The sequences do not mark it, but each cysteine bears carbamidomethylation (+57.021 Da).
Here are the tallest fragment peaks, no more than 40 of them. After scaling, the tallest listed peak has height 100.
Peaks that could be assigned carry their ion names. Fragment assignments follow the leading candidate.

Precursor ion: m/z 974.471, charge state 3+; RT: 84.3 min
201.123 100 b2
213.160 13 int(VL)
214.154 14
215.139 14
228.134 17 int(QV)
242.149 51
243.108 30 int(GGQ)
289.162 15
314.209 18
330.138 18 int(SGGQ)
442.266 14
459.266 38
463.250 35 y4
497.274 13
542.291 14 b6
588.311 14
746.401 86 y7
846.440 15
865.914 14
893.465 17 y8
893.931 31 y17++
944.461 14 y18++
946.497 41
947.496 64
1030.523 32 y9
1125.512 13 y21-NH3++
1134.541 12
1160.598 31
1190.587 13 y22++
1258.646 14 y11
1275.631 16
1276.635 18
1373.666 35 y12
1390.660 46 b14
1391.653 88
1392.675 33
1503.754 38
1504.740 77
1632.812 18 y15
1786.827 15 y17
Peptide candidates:
  LSGGQVLSEYTGPTSADLDHFPSVSQTK: probable
Modified residues: none
Formula: C127H197N33O46
Monoisotopic mass: 2920.4090 Da
Explained intensity: 47%
Bonds covered: 12 of 27
Measured neutral mass: 2920.391 Da
Order taken from the database: L1-S2, G3-V6, L7-Y10, G12-P13, S15-A16, L18-D19, P22-V24, S25-K28

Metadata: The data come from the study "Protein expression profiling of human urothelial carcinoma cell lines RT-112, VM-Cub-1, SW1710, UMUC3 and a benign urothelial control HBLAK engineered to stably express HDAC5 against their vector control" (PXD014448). Sample organism: Homo sapiens. Conditions of this sample: strain: UM-UC-3; material: cultured cells; genotype: HDAC5 overexpression (lentiviral); health: urothelial carcinoma; medium: DMEM GlutaMAX with 10% fetal calf serum. Cleavage enzyme: trypsin. The mass spectrometer used was Q Exactive, with HCD as the fragmentation method.